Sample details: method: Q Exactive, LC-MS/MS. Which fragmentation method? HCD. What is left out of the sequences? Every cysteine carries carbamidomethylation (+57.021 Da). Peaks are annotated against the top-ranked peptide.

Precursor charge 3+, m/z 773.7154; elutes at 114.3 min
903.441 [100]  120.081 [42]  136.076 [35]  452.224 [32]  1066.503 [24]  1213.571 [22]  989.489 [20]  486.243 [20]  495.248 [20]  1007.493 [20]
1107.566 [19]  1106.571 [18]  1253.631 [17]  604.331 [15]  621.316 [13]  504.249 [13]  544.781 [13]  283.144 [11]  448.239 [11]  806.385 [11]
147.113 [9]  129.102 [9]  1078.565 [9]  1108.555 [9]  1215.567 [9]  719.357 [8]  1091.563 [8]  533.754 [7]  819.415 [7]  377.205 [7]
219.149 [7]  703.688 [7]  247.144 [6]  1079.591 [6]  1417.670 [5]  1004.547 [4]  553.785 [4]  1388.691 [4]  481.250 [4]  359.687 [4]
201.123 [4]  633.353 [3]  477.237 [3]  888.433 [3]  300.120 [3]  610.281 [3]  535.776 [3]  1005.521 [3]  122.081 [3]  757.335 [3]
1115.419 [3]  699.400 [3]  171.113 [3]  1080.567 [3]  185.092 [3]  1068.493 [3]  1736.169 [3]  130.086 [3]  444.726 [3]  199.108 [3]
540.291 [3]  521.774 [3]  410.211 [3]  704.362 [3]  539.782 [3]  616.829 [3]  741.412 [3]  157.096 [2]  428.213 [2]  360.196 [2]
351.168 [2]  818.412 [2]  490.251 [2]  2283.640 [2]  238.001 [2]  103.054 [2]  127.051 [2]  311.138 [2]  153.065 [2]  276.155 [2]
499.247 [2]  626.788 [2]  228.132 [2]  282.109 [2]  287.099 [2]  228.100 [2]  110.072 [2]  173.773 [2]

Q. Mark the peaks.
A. 903.441 = y9, 120.081 = imm(F), 136.076 = imm(Y), 452.224 = y9(2+), 1066.503 = y10, 1213.571 = y11, 989.489 = b9-H2O, 495.248 = b9-H2O(2+), 1007.493 = b9, 1107.566 = b10 isotope, 1106.571 = b10, 1253.631 = b11, 604.331 = y6, 621.316 = b5, 504.249 = b9(2+), 544.781 = b10-H2O(2+), 283.144 = internal FY-CO, 448.239 = y4, 806.385 = y8, 147.113 = y1, 129.102 = y1-H2O, 1078.565 = a10, 719.357 = y7, 533.754 = y10(2+), 819.415 = b7, 377.205 = y3, 219.149 = internal VF-CO, 247.144 = internal VF, 553.785 = b10(2+), 359.687 = b6(2+), 201.123 = internal TV, 888.433 = b8-H2O, 300.120 = internal PSD, 171.113 = internal VA, 185.092 = internal PS, 130.086 = y1-NH3, 444.726 = b8-H2O(2+), 199.108 = internal PT, 410.211 = b7(2+), 157.096 = internal GV, 311.138 = internal FY, 276.155 = y2, 228.132 = internal GVA, 282.109 = internal PSD-H2O

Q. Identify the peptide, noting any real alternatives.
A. MFRSVPTSTVFYPSDGVATEK (0.99)

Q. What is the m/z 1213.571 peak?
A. That peak, m/z 1213.571, is y11: the last 11 residues (FYPSDGVATEK), charge 1+.

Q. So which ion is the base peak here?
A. Ion: y9. m/z: 903.441. Corresponds to the last 9 residues (PSDGVATEK), charge 1+.

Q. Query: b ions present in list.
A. b5, b6, b7, b9, b10 and b11.